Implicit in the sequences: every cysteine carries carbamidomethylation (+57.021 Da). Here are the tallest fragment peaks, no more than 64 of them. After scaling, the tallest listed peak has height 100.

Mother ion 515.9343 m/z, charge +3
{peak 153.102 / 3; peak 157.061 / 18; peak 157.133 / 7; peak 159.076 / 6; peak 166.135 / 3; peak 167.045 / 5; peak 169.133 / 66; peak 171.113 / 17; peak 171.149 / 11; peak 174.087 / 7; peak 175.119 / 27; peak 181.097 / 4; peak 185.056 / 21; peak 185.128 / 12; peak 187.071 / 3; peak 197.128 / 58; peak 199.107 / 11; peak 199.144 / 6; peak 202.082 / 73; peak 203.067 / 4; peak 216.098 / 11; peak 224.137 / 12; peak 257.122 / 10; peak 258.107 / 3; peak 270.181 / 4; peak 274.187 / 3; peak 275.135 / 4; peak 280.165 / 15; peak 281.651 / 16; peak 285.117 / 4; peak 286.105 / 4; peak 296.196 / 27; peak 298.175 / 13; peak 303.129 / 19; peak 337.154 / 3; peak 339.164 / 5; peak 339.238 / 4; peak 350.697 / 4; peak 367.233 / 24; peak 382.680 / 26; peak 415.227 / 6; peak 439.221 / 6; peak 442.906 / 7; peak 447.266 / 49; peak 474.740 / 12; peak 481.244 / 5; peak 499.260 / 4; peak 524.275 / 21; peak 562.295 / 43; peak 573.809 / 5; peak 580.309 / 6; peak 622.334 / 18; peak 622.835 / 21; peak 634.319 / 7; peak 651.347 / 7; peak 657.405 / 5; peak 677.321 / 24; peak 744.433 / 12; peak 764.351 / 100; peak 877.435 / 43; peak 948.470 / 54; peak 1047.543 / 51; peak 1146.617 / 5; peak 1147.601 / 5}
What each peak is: y(1) +R 175.119 | y(4) +GSK 447.266 | y(4)^2+ 224.137 | y(5) +D 562.295 | y(5)^2+ 281.651 | y(6) +D 677.321 | y(6)^2+ 339.164 | y(7) +S 764.351 | y(7)^2+ 382.680 | y(8) +I 877.435 | y(8)^2+ 439.221 | y(9) +A 948.470 | y(9)^2+ 474.740 | y(10) +V 1047.543 | y(10)^2+ 524.275 | y(11) +V 1146.617 | y(11)^2+ 573.809 | y(12)^2+ +P 622.334 | y(12)^3+ 415.227 | b(2) +SN 202.082 | b(3) +T 303.129 | b(2)-NH3 185.056 | b(3)-H2O 285.117 | b(3)-NH3 286.105 | b(5)-H2O 481.244 | b(6)-H2O 580.309 | b(7)-H2O 651.347 | a(2) 174.087 | a(3) 275.135 | int. AI-CO 157.133 | int. PV-CO 169.133 | int. VA 171.113 | int. VV-CO 171.149 | int. TP-H2O 181.097 | int. AI 185.128 | int. PV 197.128 | int. TP 199.107 | int. VV 199.144 | int. SD 203.067 | int. NT 216.098 | int. VVA 270.181 | int. TPV-H2O 280.165 | int. PVV 296.196 | int. TPV 298.175 | int. PVVA 367.233 | y(12)^2+ iso1 622.835
Sequence: SNTPVVAISDDGSKR (0.99)
Calculated monoisotopic mass: 1544.7794 Da | Error: +1.0 ppm | Bonds covered: 11 of 14 | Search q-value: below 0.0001 | From protein: Large ribosomal subunit assembly factor BipA (typA, Q9HU67) | Position in protein: 233-247 | Precursor neutral mass: 1544.781 Da

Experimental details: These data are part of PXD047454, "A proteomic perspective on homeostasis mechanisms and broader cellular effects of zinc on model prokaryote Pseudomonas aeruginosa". The biological source of the sample is Pseudomonas aeruginosa PAO1. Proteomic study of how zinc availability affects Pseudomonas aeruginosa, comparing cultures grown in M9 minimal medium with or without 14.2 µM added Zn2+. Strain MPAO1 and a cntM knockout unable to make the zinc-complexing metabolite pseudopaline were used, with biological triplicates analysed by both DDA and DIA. Protease: trypsin. Which instrument? Q Exactive.